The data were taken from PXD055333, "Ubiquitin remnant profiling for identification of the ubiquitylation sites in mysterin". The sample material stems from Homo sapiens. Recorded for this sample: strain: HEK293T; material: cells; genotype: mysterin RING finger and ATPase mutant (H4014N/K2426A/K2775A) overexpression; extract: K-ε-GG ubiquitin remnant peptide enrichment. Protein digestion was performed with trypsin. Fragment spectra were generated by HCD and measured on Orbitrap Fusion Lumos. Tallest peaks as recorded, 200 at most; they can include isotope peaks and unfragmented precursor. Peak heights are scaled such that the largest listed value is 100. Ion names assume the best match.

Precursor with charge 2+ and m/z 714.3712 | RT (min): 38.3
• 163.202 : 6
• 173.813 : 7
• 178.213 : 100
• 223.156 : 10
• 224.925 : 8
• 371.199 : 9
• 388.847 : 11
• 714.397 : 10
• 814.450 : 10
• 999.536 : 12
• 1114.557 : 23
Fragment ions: y7 at 814.450 | y9 +AN at 999.536 | y10 +D at 1114.557
Interpretation: AK(+114.04)DANNGNLQLR - strong, 90%
PTMs: a diglycine remnant of ubiquitin on K2; Molecular formula: C57H98N22O21; Monoisotopic mass: 1426.7277 Da; Mass error: +0.1 ppm; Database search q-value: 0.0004; From protein: Lupus La protein (SSB, P05455); Protein's organism: Homo sapiens; Precursor neutral mass: 1426.728 Da